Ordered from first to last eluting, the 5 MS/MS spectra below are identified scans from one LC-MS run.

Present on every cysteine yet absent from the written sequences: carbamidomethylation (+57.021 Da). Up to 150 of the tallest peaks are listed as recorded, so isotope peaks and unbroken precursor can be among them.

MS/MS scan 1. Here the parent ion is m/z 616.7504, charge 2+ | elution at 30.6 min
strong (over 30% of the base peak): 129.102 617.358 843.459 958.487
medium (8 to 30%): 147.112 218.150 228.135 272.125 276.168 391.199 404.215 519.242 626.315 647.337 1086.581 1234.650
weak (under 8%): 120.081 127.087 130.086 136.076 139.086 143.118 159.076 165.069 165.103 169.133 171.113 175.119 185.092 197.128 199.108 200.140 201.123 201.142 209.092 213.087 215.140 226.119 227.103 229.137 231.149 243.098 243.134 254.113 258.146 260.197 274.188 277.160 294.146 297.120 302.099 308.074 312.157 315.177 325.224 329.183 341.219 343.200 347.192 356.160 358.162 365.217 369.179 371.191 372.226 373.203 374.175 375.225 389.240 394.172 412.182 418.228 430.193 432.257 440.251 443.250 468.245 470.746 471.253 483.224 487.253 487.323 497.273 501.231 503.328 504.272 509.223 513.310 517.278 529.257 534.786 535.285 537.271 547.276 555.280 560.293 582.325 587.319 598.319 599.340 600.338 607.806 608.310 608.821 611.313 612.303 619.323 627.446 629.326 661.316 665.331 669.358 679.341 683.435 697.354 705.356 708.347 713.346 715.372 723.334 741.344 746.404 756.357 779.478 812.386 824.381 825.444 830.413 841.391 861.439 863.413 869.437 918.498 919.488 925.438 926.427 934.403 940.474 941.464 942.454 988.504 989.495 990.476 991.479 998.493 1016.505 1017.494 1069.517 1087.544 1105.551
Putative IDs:
* M[+15.9949]CTYNEAEAK (90%)
Monoisotopic mass: 1231.4849 Da | Explained intensity: 14% | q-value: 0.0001
Fragment annotation: y1 at 147.112, y2 at 218.150, y3 at 347.192, y4 at 418.228, y5 at 547.276, y6 at 661.316, y7 at 824.381, y8 at 925.438, b2 at 308.074, y1-18 at 129.102, y1-17 at 130.086, y2-18 at 200.140, y2-17 at 201.123, y3-18 at 329.183, y5-18 at 529.257, imm. Y at 136.076, y2-18 iso1 at 201.142
Likely also present: FKDPVKDGEAK, charge 2, m/z 617.33; its peaks: b3 at 391.199, y4 at 404.215, y5 at 519.242, b5 at 587.319, y6 at 647.337, y7 at 746.404, y8 at 843.459, y9 at 958.487, b9 at 1016.505, y10 at 1086.581, b10 at 1087.544

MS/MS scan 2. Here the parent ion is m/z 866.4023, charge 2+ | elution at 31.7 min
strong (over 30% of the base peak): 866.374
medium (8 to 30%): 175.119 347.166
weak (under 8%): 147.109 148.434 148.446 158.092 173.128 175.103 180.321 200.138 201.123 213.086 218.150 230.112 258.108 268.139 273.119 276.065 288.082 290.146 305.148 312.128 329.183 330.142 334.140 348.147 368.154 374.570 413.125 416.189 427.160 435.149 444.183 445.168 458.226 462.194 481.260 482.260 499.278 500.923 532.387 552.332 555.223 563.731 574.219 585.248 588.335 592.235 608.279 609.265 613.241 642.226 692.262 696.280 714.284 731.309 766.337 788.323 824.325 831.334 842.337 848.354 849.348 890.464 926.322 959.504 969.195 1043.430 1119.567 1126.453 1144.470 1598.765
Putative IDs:
* TVCDHTQSNTLQEAK (99%)
Monoisotopic mass: 1730.7894 Da | Explained intensity: 10% | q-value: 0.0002
Fragment annotation: y2 at 218.150, y5 at 588.335, y8 at 890.464, y10 at 1119.567, y13^2 at 766.337, b2 at 201.123, b5 at 613.241, b6 at 714.284, b7 at 842.337, b9 at 1043.430, b10 at 1144.470, y2-18 at 200.138, y3-18 at 329.183, y4-17 at 458.226, b6-18 at 696.280, b7-18 at 824.325, b10-18 at 1126.453, b10-18^2 at 563.731, a2 at 173.128, a5 at 585.248

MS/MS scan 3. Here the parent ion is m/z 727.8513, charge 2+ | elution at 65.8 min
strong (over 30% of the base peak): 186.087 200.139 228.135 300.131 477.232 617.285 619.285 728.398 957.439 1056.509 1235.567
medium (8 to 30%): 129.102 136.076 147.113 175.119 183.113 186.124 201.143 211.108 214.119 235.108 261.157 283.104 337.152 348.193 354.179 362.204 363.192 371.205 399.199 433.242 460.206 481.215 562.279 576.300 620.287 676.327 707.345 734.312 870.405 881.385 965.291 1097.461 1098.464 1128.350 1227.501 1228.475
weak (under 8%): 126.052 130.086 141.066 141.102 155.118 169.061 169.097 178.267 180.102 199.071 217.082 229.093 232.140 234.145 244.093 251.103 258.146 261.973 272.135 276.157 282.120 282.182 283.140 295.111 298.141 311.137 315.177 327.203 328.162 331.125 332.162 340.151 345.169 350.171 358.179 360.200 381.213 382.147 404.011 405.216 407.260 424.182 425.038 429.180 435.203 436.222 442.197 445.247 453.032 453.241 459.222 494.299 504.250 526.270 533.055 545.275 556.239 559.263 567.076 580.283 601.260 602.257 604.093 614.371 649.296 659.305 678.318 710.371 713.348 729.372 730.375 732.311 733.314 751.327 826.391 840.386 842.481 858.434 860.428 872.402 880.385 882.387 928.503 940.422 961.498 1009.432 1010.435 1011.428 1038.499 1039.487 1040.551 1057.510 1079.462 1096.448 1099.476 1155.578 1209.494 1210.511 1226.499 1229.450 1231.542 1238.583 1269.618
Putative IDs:
* ANNVVSYMVNSEK (99%)
Monoisotopic mass: 1453.6871 Da | Explained intensity: 34% | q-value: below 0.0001
Fragment annotation: y1 at 147.113, y2 at 276.157, y3 at 363.192, y4 at 477.232, y5 at 576.300, y6 at 707.345, y6^2 at 354.179, y7 at 870.405, y8 at 957.439, y9 at 1056.509, y10 at 1155.578, y11 at 1269.618, b2 at 186.087, b3 at 300.131, b4 at 399.199, y1-18 at 129.102, y1-17 at 130.086, y2-18 at 258.146, y4-18 at 459.222, y4-17 at 460.206, y6-18^2 at 345.169, y8-17 at 940.422, y9-18 at 1038.499, y9-17 at 1039.487, b2-17 at 169.061, b3-18 at 282.120, b3-17 at 283.104, a3 at 272.135, a4 at 371.205, int(NNV) at 328.162, int(NSE) at 331.125, int(VSY-18) at 332.162, int(VSY) at 350.171, int(SYM) at 382.147, int(VSYM) at 481.215, imm. Y at 136.076, y9 iso1 at 1057.510

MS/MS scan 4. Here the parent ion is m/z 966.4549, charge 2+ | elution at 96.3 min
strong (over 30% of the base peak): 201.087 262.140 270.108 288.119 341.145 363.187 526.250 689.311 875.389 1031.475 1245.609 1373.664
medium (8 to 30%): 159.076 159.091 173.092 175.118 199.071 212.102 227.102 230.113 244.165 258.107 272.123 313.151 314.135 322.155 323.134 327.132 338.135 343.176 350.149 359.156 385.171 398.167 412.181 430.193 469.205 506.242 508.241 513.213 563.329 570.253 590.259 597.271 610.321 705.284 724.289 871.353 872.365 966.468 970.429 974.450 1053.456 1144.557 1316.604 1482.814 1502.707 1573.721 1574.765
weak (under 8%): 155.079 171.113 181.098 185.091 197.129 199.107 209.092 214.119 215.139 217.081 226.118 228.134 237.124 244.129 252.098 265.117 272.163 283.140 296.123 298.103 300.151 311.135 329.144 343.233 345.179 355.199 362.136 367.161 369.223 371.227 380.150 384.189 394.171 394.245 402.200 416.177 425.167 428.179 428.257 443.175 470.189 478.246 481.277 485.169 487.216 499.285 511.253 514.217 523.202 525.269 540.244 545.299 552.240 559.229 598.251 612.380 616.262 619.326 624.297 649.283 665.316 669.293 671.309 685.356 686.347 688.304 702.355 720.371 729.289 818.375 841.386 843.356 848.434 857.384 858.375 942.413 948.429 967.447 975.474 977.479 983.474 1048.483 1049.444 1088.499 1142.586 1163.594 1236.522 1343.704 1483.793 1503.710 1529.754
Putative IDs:
* AESAAEGATLGVWYYTDK (99%)
Monoisotopic mass: 1930.8949 Da | Explained intensity: 61% | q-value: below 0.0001
Fragment annotation: y2 at 262.140, y3 at 363.187, y4 at 526.250, y5 at 689.311, y6 at 875.389, y7 at 974.450, y8 at 1031.475, y9 at 1144.557, y10 at 1245.609, y12 at 1373.664, y13 at 1502.707, b2 at 201.087, b3 at 288.119, b4 at 359.156, b5 at 430.193, b6 at 559.229, b7 at 616.262, y2-18 at 244.129, y3-18 at 345.179, y4-18 at 508.241, y5-18 at 671.309, y6-18 at 857.384, y6-17 at 858.375, b3-18 at 270.108, b4-18 at 341.145, b5-18 at 412.181, b7-18 at 598.251, b8-18 at 669.293, a2 at 173.092, a5 at 402.200, int(SA) at 159.076, int(LG) at 171.113, int(TL-18) at 197.129, int(ES-18) at 199.071, int(SAA-18) at 212.102, int(TL) at 215.139, int(ES) at 217.081, int(SAA) at 230.113, int(YT-28) at 237.124, int(AEG) at 258.107, int(YT) at 265.117, int(AAE) at 272.123, int(WY-28) at 322.155, int(YY) at 327.132, int(AAEG) at 329.144, int(GVW) at 343.176, int(WY) at 350.149, int(TLGV) at 371.227, int(YYT) at 428.179, int(GVWY) at 506.242, int(WYY) at 513.213, imm. W at 159.091, int(WYY) iso1 at 514.217, y13 iso1 at 1503.710

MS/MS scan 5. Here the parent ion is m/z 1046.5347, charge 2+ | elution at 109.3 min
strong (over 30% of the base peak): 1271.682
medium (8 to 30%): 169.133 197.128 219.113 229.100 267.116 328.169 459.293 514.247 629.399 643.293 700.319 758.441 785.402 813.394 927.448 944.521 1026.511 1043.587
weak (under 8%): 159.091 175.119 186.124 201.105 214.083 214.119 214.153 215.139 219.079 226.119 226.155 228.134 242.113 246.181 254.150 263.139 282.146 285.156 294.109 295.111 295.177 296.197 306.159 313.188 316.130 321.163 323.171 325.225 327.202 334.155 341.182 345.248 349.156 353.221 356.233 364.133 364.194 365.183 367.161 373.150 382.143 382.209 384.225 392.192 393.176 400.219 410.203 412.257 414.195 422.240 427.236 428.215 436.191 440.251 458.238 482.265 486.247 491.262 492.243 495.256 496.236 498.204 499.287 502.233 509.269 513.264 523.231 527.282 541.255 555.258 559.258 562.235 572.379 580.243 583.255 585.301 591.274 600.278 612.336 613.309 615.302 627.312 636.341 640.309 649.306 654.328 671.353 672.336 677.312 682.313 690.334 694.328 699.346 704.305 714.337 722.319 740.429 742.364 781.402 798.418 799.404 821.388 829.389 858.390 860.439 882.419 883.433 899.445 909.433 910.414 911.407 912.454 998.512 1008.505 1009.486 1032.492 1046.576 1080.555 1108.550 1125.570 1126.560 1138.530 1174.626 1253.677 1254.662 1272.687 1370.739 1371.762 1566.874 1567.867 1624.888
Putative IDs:
* YMSSGPVVPMVWEGLNVVK (99%)
Monoisotopic mass: 2091.0533 Da | Explained intensity: 47% | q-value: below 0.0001
Fragment annotation: y2 at 246.181, y3 at 345.248, y4 at 459.293, y5 at 572.379, y6 at 629.399, y7 at 758.441, y8 at 944.521, y9 at 1043.587, y10 at 1174.626, y11 at 1271.682, y11^2 at 636.341, y12 at 1370.739, y14 at 1566.874, b2 at 295.111, b3 at 382.143, b7 at 722.319, b8 at 821.388, y7-18 at 740.429, y11-18 at 1253.677, y11-17 at 1254.662, b3-18 at 364.133, b7-18 at 704.305, a2 at 267.116, a7 at 694.328, int(SGP) at 242.113, int(GPV) at 254.150, int(GLN) at 285.156, int(PVV) at 296.197, int(NVV) at 313.188, int(LNV) at 327.202, int(VPM) at 328.169, int(SGPV) at 341.182, int(GPVV) at 353.221, int(WEG) at 373.150, int(GLNV) at 384.225, int(VVPM) at 427.236, int(PMVW) at 514.247, int(PMVWE) at 643.293, imm. W at 159.091, y11 iso1 at 1272.687, y14 iso1 at 1567.867

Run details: The study traces how sperm conjugation evolved across arthropods and uses comparative proteomics of spermatostyles (sperm conjugate structures) from true bugs to test for molecular convergence with beetles. Spermatostyles pooled from several males were prepared in two replicate samples per species, each split into four gel slices. Experimental condition: organism: Cuerna striata; material: spermatostyles (pooled from several males); extract: SDS-PAGE gel slice, in-gel tryptic digest; fraction: gel slice 2. Protease: trypsin. MS instrument: Orbitrap Fusion Lumos.